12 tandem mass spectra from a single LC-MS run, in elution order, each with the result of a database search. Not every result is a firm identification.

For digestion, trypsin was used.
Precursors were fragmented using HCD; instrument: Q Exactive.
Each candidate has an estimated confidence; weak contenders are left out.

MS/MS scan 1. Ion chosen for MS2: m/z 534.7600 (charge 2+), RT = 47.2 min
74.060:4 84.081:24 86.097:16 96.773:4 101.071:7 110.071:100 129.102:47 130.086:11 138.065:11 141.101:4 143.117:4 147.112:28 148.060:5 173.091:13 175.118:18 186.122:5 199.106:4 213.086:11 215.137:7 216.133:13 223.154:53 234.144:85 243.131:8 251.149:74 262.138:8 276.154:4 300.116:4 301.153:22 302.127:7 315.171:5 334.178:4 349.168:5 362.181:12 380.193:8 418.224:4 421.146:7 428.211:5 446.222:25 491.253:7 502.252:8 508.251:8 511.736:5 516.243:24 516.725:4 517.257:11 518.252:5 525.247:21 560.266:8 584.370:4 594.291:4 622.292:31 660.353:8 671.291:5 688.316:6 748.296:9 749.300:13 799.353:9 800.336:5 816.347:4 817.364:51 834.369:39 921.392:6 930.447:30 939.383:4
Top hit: HLEQNPDSK selected as M+1
Chance of being right: 0.99
Alternative assignments: nothing close
Theoretical neutral mass: 1066.5043 Da
Measured neutral mass: 1067.505 Da (M+1 peak)
Matched peaks:
immonium K-NH3	84.081
immonium L/I	86.097
immonium Q	101.071
immonium H	110.071
y1-H2O	129.102
y1-NH3	130.086
y1	147.112
int(PD)	213.086
int(LE-CO)	215.137
y2-H2O	216.133
a2	223.154
y2	234.144
int(LE)	243.131
b2	251.149
int(PDS)	300.116
y3	349.168
b3-H2O	362.181
b3	380.193
y4-H2O	428.211
y4	446.222
b4	508.251
parent-H2O^2	525.247
y5	560.266
b5	622.292
y6-NH3	671.291
y6	688.316
y7-H2O	799.353
y7-NH3	800.336
y7	817.364
b7	834.369
y8	930.447

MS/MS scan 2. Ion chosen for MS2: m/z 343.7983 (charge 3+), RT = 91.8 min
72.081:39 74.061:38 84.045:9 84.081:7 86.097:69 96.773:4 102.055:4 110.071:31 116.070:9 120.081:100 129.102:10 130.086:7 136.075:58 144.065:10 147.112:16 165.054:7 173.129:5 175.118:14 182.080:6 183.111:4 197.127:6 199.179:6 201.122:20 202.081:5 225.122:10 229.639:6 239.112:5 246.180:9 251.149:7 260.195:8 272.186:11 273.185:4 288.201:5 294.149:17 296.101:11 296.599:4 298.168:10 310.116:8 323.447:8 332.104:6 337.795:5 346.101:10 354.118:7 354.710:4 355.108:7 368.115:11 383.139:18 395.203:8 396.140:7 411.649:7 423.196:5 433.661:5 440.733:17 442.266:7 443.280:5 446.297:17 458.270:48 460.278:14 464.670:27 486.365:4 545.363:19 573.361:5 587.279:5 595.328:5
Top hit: not identified
Measured neutral mass: 1028.373 Da

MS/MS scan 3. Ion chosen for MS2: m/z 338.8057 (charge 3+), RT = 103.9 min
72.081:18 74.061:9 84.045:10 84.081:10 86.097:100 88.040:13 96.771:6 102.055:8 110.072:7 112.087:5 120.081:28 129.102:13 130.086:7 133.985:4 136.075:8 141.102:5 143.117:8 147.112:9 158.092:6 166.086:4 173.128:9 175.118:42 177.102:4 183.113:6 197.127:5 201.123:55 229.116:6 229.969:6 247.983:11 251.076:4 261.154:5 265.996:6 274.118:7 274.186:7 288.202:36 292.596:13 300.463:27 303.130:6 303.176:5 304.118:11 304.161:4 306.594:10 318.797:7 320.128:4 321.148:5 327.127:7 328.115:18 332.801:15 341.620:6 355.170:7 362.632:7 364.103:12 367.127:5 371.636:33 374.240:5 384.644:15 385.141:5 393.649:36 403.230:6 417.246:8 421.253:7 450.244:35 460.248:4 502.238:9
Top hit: DLTDEDLR with a calcium ion in place of two protons (+37.947 Da) (unlocalised)
Chance of being right: 0.90
Alternative assignments: nothing close
Measured neutral mass: 1013.395 Da
Matched peaks:
immonium T	74.061
immonium L/I	86.097
a1	88.040
immonium R-NH3	112.087
y1-NH3	158.092
y1	175.118
a2	201.123
b2	229.116
y2	288.202
y7^3	300.463
parent-H2O^3	332.801
y6-H2O^2	384.644
y6^2	393.649
y3	403.230

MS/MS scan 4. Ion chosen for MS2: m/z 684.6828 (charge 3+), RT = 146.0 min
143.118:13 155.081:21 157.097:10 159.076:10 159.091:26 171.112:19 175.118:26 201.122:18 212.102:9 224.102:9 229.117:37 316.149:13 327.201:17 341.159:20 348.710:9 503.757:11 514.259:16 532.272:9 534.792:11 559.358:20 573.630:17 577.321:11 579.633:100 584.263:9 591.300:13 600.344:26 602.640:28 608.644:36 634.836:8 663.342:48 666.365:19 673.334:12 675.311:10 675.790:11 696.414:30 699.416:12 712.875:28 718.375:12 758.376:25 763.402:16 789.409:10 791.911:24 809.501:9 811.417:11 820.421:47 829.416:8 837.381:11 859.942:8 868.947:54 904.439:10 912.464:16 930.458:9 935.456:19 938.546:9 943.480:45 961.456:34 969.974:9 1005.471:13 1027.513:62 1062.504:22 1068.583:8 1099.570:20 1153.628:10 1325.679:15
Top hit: none found
Measured neutral mass: 2051.027 Da

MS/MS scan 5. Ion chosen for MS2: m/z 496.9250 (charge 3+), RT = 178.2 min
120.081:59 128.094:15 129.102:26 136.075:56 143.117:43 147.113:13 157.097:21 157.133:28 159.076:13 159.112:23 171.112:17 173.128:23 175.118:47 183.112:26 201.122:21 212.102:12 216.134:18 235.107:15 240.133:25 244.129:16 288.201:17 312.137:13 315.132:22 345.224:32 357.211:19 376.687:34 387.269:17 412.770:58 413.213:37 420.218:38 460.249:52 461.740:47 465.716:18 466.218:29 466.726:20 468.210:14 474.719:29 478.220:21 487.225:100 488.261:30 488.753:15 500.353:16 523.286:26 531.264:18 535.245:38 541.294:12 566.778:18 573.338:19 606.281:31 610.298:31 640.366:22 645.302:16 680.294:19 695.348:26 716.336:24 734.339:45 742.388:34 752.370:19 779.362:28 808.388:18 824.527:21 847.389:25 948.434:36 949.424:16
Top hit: VGLSALTMAEH[+57.0215]FR
Chance of being right: 0.55
Alternative assignments: VGLSALTMAE[+57.0215]HFR (confidence 0.15)
These differ only in where the modification sits.
Measured neutral mass: 1487.753 Da
Matched peaks, assuming the first:
immonium F	120.081
a2	129.102
b2	157.097
y1	175.118
b4	357.211
y7-H2O^2	465.716
y7^2	474.719
y8^2	531.264
y9^2	566.778
y10^2	610.298
y4	645.302
y12^2	695.348
y5	716.336
y6	847.389
y7	948.434

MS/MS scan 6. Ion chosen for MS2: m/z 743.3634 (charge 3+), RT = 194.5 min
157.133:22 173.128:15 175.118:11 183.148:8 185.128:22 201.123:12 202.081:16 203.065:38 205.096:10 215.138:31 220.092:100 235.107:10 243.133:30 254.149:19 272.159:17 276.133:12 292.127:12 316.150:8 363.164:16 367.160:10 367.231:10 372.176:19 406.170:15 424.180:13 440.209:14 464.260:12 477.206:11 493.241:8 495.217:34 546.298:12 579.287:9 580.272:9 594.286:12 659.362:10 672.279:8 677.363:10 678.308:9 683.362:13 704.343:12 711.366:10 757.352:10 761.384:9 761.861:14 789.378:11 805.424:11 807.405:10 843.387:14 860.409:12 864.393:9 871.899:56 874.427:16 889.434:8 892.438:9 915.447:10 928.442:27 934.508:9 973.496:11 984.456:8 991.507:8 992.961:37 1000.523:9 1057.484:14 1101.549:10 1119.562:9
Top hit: LEELGYDLSREDLDDAFAR selected as M+1
Chance of being right: 0.90
Alternative assignments: nothing close
Theoretical neutral mass: 2226.0441 Da
Measured neutral mass: 2227.068 Da (M+1 peak)
Matched peaks:
y1	175.118
a2	215.138
b2	243.133
int(DLS)	316.150
b3	372.176
y4	464.260
y5	579.287
y12^2	704.343
y13^2	761.861
y14^2	843.387
y15^2	871.899
b8-H2O	915.447
y16^2	928.442
y17-NH3^2	984.456
y17^2	992.961
y18^2	1057.484

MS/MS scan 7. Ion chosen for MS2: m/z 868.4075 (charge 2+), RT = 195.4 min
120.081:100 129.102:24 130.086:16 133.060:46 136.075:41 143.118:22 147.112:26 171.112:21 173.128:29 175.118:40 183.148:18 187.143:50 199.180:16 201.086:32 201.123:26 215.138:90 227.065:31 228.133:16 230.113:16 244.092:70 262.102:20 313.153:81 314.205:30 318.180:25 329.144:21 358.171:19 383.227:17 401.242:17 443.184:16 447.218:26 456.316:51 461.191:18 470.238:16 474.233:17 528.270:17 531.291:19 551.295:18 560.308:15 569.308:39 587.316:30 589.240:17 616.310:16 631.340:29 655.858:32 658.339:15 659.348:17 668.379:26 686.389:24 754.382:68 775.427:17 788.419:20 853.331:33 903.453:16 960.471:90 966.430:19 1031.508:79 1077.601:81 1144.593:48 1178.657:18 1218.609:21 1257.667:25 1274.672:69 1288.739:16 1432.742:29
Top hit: TLVSWVC[+57.0215]AQTQQAEN selected as M+1
Chance of being right: 0.98
Alternative assignments: nothing close
Theoretical neutral mass: 1733.8043 Da
Measured neutral mass: 1734.800 Da (M+1 peak)
Matched peaks:
y1	133.060
a2	187.143
b2	215.138
y2-H2O	244.092
y2	262.102
b3	314.205
int(QAE)	329.144
int(QTQ)	358.171
b4-H2O	383.227
b4	401.242
y4-H2O	443.184
y4	461.191
b5-H2O	569.308
b5	587.316
b6-H2O	668.379
b6	686.389

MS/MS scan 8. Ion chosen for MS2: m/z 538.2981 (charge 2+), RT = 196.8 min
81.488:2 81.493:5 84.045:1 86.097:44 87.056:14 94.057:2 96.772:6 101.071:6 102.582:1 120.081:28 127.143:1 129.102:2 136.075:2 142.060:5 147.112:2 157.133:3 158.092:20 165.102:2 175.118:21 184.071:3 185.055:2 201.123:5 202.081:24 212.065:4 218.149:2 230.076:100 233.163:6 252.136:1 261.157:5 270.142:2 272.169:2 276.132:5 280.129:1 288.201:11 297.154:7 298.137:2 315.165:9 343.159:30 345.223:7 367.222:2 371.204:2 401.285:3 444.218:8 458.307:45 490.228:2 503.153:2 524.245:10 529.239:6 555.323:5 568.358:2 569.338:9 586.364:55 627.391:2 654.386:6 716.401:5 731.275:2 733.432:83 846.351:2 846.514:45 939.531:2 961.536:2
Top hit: [+57.0215]-GDLFQGLLR
Chance of being right: 0.80
Alternative assignments: GD[+57.0215]LFQGLLR (confidence 0.05)
These differ only in where the modification sits.
Measured neutral mass: 1074.582 Da
Matched peaks, assuming the first:
immonium Q-NH3	84.045
immonium L/I	86.097
a1	87.056
immonium Q	101.071
immonium F	120.081
y1-NH3	158.092
y1	175.118
a2	202.081
b2-H2O	212.065
b2	230.076
int(LF-CO)	233.163
int(LF)	261.157
int(FQ)	276.132
y2	288.201
a3	315.165
b3	343.159
y6^2	367.222
y3	401.285
y4	458.307
b4	490.228
y5-NH3	569.338
y5	586.364
y6-NH3	716.401
y6	733.432
y7	846.514
y8	961.536

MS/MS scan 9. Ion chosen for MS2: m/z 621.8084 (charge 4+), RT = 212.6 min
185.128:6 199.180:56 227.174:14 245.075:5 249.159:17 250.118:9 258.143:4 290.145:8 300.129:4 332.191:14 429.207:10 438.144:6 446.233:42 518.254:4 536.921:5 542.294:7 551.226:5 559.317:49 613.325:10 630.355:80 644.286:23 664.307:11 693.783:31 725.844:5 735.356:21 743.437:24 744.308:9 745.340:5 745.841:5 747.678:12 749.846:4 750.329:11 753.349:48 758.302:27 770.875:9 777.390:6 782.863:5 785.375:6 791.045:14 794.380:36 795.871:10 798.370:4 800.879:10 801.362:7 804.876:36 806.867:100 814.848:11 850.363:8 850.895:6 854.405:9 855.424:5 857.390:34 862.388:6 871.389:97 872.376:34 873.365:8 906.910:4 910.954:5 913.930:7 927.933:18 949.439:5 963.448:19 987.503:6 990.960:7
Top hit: LINYC[+57.0215]LVTGGTGPLDELAINGQK with a potassium ion in place of a proton (+37.956 Da) (unlocalised)
Chance of being right: 0.90
Alternative assignments: nothing close
Measured neutral mass: 2483.204 Da
Matched peaks:
a2	199.180
b2	227.174
y2-NH3	258.143
int(NGQ)	300.129
y3	332.191
y4-NH3	429.207
int(NYC[+57.0215])	438.144
y4	446.233
y5-NH3	542.294
int(INYC[+57.0215])	551.226
y5	559.317
y6-NH3	613.325
y6	630.355
b5	664.307
y14^2	725.844
y7	743.437
y15-H2O^2	745.340
y15-NH3^2	745.841
b6	777.390
y16-H2O^2	795.871
y16^2	804.876
y17^2	854.405
y18^2	910.954
y19^2	990.960

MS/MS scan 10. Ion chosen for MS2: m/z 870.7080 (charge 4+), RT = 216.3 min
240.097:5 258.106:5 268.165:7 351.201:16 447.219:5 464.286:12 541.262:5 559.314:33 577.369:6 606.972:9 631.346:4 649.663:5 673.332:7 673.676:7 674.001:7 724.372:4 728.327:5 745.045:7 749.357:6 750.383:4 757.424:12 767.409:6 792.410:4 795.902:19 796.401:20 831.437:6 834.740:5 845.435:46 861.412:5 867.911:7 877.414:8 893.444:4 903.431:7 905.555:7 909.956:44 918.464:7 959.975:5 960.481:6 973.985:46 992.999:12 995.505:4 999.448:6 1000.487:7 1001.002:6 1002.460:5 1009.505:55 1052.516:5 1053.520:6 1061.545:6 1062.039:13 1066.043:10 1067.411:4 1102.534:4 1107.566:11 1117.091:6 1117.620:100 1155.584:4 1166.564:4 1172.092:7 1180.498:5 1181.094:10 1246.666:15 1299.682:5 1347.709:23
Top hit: VILAESQGHHVQFSGVEQALTEPDTNLLLFGK selected as M+2
Chance of being right: 0.90
Alternative assignments: nothing close
Theoretical neutral mass: 3476.7940 Da
Measured neutral mass: 3478.803 Da (M+2 peak)
Matched peaks:
int(EQ-H2O)	240.097
int(EQ)	258.106
y3	351.201
y4	464.286
int(PDTNL)	541.262
y10^2	559.314
y5	577.369
b17^3	606.972
b18^3	649.663
b19^3	673.332
b15^2	795.902
b15^2 M+1	796.401
b16^2	845.435
b17^2	909.956
b9-NH3	918.464
b18^2	973.985
b19-NH3^2	1001.002
b19^2	1009.505
b20^2	1066.043
b21-H2O^2	1107.566
y10	1117.620
b22-H2O^2	1172.092
b22^2	1181.094
y11	1246.666
b12	1299.682
y12	1347.709

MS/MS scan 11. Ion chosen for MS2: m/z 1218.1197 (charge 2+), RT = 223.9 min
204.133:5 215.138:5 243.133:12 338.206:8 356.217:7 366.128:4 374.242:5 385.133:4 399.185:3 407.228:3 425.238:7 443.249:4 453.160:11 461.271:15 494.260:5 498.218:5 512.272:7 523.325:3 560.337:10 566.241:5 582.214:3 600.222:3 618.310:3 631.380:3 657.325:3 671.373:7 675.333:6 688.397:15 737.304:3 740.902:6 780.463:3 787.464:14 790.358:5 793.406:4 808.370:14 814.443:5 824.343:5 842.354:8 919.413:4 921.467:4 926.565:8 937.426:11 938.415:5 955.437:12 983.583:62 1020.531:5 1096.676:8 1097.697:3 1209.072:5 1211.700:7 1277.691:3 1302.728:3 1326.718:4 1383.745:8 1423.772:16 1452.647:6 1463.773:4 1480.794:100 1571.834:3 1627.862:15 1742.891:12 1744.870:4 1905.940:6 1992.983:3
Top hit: not identified
Measured neutral mass: 2434.225 Da

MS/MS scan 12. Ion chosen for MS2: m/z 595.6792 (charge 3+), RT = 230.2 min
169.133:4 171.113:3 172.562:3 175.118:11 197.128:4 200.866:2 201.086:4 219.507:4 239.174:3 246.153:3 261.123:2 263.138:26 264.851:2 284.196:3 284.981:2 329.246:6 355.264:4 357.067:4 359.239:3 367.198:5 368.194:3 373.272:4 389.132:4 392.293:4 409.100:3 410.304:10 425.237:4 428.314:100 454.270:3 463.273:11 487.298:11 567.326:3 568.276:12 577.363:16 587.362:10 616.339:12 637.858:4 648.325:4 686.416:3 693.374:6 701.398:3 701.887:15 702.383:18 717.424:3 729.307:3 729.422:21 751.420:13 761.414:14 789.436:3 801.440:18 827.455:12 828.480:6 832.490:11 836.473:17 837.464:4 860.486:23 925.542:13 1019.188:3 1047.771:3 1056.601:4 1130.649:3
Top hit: IGLVQDLVPVLEQIAR, carrying a sodium ion in place of a proton (+21.982 Da) at an undetermined site
Chance of being right: 0.90
Alternative assignments: nothing close
Measured neutral mass: 1784.016 Da
Matched peaks:
b2	171.113
y1	175.118
y2	246.153
b3	284.196
y3	359.239
y8-H2O^2	454.270
y8^2	463.273
y4	487.298
y5	616.339
y11^2	637.858
b6	648.325
y12-NH3^2	693.374
y12^2	701.887
y12^2 M+1	702.383
y6	729.422
y13^2	751.420
b7	761.414
y15-H2O^2	827.455
y7	828.480
a8	832.490
y15^2	836.473
b8	860.486
y8	925.542
b10	1056.601